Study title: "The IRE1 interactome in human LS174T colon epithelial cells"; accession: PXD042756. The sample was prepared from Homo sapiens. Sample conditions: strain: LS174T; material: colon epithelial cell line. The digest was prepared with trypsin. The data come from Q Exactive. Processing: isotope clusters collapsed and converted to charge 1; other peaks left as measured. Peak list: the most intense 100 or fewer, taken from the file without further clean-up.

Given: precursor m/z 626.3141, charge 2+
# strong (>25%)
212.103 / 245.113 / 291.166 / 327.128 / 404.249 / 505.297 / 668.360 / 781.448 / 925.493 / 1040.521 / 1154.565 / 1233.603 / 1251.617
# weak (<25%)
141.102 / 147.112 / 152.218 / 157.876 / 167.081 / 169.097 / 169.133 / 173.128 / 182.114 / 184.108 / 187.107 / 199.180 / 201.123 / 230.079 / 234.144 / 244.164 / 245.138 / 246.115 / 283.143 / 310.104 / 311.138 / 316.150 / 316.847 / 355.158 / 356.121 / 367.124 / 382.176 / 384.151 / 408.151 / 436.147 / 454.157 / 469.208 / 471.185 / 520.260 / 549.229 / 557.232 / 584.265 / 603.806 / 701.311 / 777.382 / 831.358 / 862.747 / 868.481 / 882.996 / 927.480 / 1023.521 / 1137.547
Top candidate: PNDGSLYTLGSK
Probability correct: 99%
Mods: none
Calculated mass: 1250.6143 Da
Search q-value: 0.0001
Protein match: Serine/threonine-protein kinase/endoribonuclease IRE1 (ERN1, O75460)
Position in protein: 77-88
Precursor neutral mass: 1250.614 Da
Cleavage: one end was not made by the enzyme
Annotation:
mz,ion
147.112,y1 +K
234.144,y2 +S
291.166,y3 +G
404.249,y4 +L
505.297,y5 +T
668.360,y6 +Y
781.448,y7 +L
868.481,y8 +S
925.493,y9 +G
1040.521,y10 +D
1154.565,y11 +N
212.103,b2 +PN
327.128,b3 +D
384.151,b4 +G
471.185,b5 +S
584.265,b6 +L
1137.547,y11-NH3
310.104,b3-NH3
367.124,b4-NH3
454.157,b5-NH3
831.358,b8-NH3
184.108,a2
1251.617,p
173.128,SL-CO internal
201.123,SL internal
230.079,ND internal